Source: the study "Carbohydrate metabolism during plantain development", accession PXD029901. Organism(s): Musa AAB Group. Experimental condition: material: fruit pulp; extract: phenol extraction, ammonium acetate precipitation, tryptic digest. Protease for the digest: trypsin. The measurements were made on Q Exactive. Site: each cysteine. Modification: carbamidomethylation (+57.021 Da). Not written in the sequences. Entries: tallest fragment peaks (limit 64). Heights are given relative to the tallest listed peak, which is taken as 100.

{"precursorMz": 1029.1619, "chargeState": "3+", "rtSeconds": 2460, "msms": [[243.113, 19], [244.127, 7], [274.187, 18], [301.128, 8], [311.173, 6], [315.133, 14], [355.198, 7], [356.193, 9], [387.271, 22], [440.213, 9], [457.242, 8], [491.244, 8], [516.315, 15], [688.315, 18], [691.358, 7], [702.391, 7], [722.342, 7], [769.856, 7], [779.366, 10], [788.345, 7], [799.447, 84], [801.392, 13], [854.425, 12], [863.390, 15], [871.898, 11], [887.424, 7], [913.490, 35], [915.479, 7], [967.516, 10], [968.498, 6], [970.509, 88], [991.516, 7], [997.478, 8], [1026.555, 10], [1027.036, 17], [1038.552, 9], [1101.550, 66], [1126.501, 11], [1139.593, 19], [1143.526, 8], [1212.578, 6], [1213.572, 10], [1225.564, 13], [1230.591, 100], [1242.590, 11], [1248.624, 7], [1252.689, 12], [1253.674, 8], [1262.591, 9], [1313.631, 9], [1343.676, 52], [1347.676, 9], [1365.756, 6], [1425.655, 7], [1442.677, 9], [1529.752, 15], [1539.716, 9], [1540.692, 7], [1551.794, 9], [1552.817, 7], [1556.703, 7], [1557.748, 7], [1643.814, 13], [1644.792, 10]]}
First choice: QNITKDGQEEVAENWLEMGNPWEIVR
Match confidence: 0.99
PTMs: none; Elemental formula: C134H205N37O45S; Theoretical neutral mass: 3084.4611 Da; Precursor mass error: +0.9 ppm; Intensity explained: 67%; Protein match: Alpha-1,4 glucan phosphorylase (GSMUA_145150.1, A0A804IYT3); Position in protein: 227-252; Precursor neutral mass: 3084.464 Da
Explained peaks: y10 = 1230.591 | y8 = 970.509 | y6 = 799.447 | y9 = 1101.550 | y11 = 1343.676 | y7 = 913.490 | y3 = 387.271 | y2 = 274.187 | y4 = 516.315 | y12 = 1529.752 | b15-17^2+ = 863.390 | y13 = 1643.814 | b11-17 = 1225.564 | b11 = 1242.590 | b10-17 = 1126.501 | b15^2+ = 871.898 | y10-17 = 1213.572 | b3 = 356.193 | b13 = 1442.677 | b4-17 = 440.213 | b12 = 1313.631 | b10 = 1143.526 | b4 = 457.242 | internal NW = 301.128 | y5 = 702.391 | b14 = 1556.703 | internal KD = 244.127 | b13-17 = 1425.655 | b14-18^2+ = 769.856 | y10-18 = 1212.578